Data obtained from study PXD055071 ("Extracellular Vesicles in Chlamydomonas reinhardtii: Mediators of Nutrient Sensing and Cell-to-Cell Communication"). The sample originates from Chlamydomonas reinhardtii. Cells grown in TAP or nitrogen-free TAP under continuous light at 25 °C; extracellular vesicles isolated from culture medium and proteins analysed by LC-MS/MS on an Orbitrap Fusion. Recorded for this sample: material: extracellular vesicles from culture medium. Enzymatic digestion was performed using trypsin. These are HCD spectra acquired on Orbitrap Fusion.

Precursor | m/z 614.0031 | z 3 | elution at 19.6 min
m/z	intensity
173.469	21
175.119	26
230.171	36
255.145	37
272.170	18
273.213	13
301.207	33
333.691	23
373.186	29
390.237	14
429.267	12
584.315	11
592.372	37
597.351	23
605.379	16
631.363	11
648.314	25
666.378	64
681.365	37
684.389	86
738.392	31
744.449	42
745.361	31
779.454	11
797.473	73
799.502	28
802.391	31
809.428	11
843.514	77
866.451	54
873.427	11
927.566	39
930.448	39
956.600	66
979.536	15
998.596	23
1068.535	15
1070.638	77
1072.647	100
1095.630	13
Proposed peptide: (+229.16)-APAGASIIGAGPPGTAM(+15.99)R
Posterior probability: 0.98
Also possible: nothing close
PTMs: a TMT 6/10/11-plex tag on the N-terminus and oxidation on M17 | Calculated mass: 1838.9876 Da | Precursor mass error: -0.0 ppm | Bond coverage: 10 of 17 | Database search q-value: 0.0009 | Protein: Intraflagellar transport protein 74 (IFT74, Q6RCE1) | Position in protein: 47-64 | Species: Chlamydomonas reinhardtii | Order taken from the database: P2-A5, P13-M17
Peak labels: 175.119 y_1 | 230.171 tag ion | 273.213 a_1 | 301.207 b_1 | 373.186 y_7++ | 584.315 y_6-CH4SO | 597.351 b_5 | 648.314 y_6 | 666.378 b_6-H2O | 681.365 y_7-CH4SO | 684.389 b_6 | 738.392 y_8-CH4SO | 745.361 y_7 | 779.454 b_7-H2O | 797.473 b_7 | 802.391 y_8 | 809.428 y_9-CH4SO | 866.451 y_10-CH4SO | 873.427 y_9 | 930.448 y_10 | 979.536 y_11-CH4SO | 1095.630 b_11